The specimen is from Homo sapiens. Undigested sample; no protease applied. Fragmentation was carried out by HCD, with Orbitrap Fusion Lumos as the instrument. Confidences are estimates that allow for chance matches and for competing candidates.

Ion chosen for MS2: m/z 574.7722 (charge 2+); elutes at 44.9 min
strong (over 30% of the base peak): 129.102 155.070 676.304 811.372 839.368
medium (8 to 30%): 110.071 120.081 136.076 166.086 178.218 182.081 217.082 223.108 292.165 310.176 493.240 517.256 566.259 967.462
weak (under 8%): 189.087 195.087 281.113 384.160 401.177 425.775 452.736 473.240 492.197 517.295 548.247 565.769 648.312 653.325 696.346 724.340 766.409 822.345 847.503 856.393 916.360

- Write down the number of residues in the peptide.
  8 amino acid residues.

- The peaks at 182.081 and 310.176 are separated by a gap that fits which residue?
  The interval measures 128.095 and matches lysine (K), residue mass 128.095.

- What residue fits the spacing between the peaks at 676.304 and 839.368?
  Taking the difference yields 163.064, in agreement with tyrosine (Y), residue mass 163.063.

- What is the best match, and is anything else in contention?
  * DERFQYKY | 0.99

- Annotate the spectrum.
  839.368 = b6 | 676.304 = b5 | 811.372 = a6 | 136.076 = Imm-Y | 292.165 = y2-H2O | 310.176 = y2 | 120.081 = Imm-F | 967.462 = b7 | 517.256 = y7++ | 566.259 = precursor-NH3++ | 217.082 = a2 | 182.081 = y1 | 822.345 = b6-NH3 | 452.736 = y6++ | 565.769 = precursor-H2O++ | 648.312 = a5 | 548.247 = b4 | 473.240 = y3 | 401.177 = b3

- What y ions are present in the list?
  y1, y2, y3, y6 and y7.

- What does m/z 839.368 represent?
  The ion b6 accounts for m/z 839.368: the first 6 residues (DERFQY), charge 1+.